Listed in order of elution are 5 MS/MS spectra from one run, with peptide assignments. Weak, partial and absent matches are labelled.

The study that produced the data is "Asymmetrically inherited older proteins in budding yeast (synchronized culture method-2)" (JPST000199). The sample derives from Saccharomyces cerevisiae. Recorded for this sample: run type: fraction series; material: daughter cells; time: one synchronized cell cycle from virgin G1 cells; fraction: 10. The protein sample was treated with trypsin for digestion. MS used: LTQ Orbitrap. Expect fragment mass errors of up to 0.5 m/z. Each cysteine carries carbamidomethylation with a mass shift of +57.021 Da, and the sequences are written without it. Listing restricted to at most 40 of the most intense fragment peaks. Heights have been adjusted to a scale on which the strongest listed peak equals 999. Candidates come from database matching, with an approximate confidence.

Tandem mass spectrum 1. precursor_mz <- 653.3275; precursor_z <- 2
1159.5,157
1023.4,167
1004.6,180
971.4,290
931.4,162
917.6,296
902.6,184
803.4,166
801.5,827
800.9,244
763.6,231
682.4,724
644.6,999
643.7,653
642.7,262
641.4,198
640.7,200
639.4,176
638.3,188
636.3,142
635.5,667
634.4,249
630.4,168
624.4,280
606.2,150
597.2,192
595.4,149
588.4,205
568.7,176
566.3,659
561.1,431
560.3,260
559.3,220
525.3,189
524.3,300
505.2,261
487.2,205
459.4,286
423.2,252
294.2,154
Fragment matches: nothing assigned
Best match: no reliable match

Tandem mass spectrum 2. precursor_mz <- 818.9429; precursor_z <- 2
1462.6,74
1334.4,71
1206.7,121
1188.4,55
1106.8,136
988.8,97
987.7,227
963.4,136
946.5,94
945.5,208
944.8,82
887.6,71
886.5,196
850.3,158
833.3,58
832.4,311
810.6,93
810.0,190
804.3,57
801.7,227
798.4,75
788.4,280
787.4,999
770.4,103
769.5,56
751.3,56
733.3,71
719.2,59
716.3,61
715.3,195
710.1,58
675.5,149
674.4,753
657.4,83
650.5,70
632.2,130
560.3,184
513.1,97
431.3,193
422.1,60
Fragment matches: nothing assigned
Best match: unassigned

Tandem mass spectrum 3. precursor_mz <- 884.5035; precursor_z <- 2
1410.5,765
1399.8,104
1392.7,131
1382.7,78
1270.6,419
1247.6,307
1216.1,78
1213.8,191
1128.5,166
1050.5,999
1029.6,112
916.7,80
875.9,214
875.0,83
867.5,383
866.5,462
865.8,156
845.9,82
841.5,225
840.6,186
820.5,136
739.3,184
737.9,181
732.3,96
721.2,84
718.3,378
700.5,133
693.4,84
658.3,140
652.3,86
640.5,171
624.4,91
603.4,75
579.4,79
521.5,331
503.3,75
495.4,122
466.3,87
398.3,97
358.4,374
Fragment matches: nothing assigned
Best match: not identified

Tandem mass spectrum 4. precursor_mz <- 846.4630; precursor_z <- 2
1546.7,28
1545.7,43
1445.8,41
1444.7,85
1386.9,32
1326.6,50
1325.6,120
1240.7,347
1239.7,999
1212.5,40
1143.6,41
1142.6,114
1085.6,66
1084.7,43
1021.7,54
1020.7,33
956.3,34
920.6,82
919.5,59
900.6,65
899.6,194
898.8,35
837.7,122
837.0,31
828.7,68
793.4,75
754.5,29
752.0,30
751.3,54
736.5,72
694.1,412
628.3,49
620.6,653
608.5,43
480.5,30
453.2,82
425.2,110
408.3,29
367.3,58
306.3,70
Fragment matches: nothing assigned
Best match: no confident match

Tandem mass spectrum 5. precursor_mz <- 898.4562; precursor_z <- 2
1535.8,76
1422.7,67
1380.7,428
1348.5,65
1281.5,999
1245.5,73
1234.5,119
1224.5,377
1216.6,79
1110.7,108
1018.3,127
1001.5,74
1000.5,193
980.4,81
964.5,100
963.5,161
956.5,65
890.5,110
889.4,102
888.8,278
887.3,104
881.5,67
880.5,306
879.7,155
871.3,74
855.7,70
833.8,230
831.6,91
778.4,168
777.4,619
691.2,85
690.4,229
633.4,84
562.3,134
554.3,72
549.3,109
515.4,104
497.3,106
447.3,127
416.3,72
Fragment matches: [(562.3, "y(5)"), (980.4, "y(9)"), (1224.5, "y(11) +PF"), (1281.5, "y(12) +G"), (1380.7, "y(13) +V"), (416.3, "b(5)"), (515.4, "b(6) +V"), (1234.5, "b(13)"), (1422.7, "b(15) +GM"), (1535.8, "b(16) +I"), (963.5, "y(9)-NH3"), (497.3, "b(6)-H2O"), (554.3, "b(7)-H2O"), (956.5, "b(11)-H2O"), (1216.6, "b(13)-H2O"), (889.4, "p-H2O 2+"), (964.5, "y(9)-NH3 M+1")]
Best match: DGSGVVGPFGTFIGMINK (fairly confident, 90%)
Error: +0.2 ppm
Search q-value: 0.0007